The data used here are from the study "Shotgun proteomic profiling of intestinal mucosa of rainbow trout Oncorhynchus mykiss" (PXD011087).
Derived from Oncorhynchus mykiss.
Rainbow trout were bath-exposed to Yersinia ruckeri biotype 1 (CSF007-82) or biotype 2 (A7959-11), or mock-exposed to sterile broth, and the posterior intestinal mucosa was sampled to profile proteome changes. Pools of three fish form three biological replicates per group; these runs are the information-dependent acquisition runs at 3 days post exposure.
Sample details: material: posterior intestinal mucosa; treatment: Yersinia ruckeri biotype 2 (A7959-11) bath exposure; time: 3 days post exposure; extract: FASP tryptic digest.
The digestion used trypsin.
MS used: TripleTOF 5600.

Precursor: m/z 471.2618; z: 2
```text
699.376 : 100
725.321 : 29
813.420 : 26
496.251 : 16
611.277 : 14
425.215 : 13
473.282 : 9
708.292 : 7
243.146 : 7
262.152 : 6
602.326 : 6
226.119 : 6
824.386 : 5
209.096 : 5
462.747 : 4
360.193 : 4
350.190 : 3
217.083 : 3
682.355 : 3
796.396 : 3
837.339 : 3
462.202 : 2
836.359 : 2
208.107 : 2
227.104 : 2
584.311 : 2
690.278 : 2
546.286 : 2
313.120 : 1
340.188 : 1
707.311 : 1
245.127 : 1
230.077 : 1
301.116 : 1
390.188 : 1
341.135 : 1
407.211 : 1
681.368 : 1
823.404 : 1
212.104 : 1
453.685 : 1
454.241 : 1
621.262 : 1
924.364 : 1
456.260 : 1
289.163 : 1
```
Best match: KNPELANR (confidence 99%)
Mods: none
Calculated mass: 940.5090 Da
Error: +0.0 ppm
Explained intensity: 59%
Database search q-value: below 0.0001
Observed mass: 940.509 Da
Marked peaks: y2+ 289.163; y3+ 360.193; y4+ 473.282; y5+ 602.326; y6+ 699.376; y6++ 350.190; y7+ 813.420; y7++ 407.211; b2+ 243.146; y4-NH3+ 456.260; y5-H2O+ 584.311; y6-H2O+ 681.368; y6-NH3+ 682.355; y7-NH3+ 796.396; b2-NH3+ 226.119; precursor-NH3++ 462.747; internal NP 212.104; internal PE 227.104; internal PEL 340.188